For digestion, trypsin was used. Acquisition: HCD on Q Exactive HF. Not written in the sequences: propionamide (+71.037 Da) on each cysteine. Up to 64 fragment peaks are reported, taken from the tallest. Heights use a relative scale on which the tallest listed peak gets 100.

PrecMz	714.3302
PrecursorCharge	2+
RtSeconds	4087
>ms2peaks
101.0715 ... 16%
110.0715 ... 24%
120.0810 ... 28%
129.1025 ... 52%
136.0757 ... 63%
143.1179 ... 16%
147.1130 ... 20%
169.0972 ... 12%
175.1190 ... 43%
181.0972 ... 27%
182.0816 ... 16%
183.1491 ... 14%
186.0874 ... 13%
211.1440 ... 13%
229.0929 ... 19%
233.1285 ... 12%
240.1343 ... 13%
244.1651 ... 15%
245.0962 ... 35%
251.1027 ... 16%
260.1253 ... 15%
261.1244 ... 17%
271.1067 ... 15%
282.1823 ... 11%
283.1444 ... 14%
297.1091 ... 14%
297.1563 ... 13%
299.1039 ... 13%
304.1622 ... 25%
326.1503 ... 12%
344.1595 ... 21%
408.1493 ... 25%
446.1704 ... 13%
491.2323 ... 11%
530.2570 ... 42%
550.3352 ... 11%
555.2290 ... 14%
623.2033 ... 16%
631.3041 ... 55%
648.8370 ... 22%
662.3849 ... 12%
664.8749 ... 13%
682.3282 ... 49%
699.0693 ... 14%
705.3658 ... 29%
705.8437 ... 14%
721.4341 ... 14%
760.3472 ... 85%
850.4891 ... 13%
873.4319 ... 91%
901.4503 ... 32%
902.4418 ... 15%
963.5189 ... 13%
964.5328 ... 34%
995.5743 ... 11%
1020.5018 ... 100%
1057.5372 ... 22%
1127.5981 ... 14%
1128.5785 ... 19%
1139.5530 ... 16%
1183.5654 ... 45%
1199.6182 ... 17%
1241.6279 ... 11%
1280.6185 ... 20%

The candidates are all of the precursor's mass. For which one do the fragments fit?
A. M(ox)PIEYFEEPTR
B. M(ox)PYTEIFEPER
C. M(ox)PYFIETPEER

Answer: C

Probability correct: 0.99
What each peak is:
120.0810 → imm. F
136.0757 → imm. Y
175.1190 → y1
181.0972 → b2-CH4SO
233.1285 → internal-PY-CO
245.0962 → b2
261.1244 → internal-PY
304.1622 → y2
344.1595 → b3-CH4SO
491.2323 → b4-CH4SO
530.2570 → y4
555.2290 → b4
631.3041 → y5
682.3282 → precursor-CH4SO^2+
760.3472 → y6
873.4319 → y7
1020.5018 → y8
1183.5654 → y9
1280.6185 → y10